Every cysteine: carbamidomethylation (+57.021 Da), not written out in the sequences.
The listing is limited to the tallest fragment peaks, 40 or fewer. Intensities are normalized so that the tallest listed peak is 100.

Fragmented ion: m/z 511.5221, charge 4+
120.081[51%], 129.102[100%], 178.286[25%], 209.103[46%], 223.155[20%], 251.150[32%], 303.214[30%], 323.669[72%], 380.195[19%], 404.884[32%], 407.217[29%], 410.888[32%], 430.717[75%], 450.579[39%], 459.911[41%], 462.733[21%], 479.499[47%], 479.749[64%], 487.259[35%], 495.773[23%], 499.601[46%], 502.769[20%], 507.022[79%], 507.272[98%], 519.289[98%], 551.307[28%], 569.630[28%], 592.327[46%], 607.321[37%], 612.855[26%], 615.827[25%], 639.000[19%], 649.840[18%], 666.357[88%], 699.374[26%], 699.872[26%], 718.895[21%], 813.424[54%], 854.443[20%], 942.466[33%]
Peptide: HAKPPDVDLKEFFTDRK
ID confidence: 0.99
Close rivals: nothing close
Mods: none
Precursor error: +0.4 ppm
Taxon: Mus musculus
Neutral mass: 2042.059 Da
Identified fragments:
120.081[51%] "Imm-F", 129.102[100%] "y1-H2O", 178.286[25%] "unassigned", 209.103[46%] "b2", 223.155[20%] "unassigned", 251.150[32%] "unassigned", 303.214[30%] "y2", 323.669[72%] "b6++", 380.195[19%] "unassigned", 404.884[32%] "unassigned", 407.217[29%] "y6++", 410.888[32%] "b11+++", 430.717[75%] "b8++", 450.579[39%] "unassigned", 459.911[41%] "b12+++", 462.733[21%] "y7-H2O++", 479.499[47%] "unassigned", 479.749[64%] "unassigned", 487.259[35%] "b9++", 495.773[23%] "unassigned", 499.601[46%] "unassigned", 502.769[20%] "unassigned", 507.022[79%] "precursor-H2O++++", 507.272[98%] "precursor-H2O++++ isotope", 519.289[98%] "y4", 551.307[28%] "b10++", 569.630[28%] "y14+++", 592.327[46%] "y9++", 607.321[37%] "unassigned", 612.855[26%] "unassigned", 615.827[25%] "b11++", 639.000[19%] "unassigned", 649.840[18%] "y10++", 666.357[88%] "y5", 699.374[26%] "y11++", 699.872[26%] "y11++ isotope", 718.895[21%] "unassigned", 813.424[54%] "y6", 854.443[20%] "unassigned", 942.466[33%] "y7"

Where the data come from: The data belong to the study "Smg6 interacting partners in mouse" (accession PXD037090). Material from Mus musculus was analysed. The protein sample was treated with trypsin for digestion. These are HCD spectra acquired on LTQ Orbitrap Elite.